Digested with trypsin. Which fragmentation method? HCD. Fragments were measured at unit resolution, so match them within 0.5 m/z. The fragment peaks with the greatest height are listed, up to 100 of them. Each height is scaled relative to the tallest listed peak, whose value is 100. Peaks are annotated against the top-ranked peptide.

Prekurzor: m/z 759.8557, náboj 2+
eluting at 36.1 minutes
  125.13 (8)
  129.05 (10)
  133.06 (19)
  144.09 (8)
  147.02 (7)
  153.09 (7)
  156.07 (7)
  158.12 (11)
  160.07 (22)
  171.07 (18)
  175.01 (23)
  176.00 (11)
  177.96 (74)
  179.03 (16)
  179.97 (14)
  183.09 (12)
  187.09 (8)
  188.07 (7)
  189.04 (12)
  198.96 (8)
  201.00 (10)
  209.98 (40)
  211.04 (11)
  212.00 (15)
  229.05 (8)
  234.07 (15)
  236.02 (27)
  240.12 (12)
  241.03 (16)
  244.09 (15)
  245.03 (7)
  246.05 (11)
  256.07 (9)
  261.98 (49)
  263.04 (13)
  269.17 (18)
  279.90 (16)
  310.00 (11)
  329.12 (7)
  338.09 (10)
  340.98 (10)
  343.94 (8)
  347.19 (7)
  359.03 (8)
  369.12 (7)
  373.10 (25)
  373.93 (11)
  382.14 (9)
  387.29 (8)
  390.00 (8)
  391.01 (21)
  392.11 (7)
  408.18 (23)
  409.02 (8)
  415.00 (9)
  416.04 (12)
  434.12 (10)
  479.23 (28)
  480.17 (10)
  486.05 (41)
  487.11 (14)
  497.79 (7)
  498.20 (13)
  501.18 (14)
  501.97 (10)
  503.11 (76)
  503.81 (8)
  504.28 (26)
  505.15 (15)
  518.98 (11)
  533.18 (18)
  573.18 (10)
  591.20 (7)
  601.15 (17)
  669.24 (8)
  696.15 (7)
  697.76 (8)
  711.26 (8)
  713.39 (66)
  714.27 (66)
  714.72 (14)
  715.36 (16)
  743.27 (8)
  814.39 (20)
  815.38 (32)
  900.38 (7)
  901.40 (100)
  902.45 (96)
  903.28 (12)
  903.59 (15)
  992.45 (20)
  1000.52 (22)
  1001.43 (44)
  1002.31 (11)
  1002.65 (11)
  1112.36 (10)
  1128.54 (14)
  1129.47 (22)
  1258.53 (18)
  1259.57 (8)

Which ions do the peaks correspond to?
175.01 y1+
503.11 y4+
713.39 y6+
814.39 y7+
901.40 y8+
1000.52 y9+
1128.54 y10+
261.98 b2+
391.01 b3+
518.98 b4+
244.09 b2-H2O+
373.10 b3-H2O+
601.15 b5-NH3+
133.06 a1+
234.07 a2+
501.18 b4-H2O+ or y9++
392.11 b3+ isotope

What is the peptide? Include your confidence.
- C(cam)TEQVSTPIPAC(cam)R: 0.99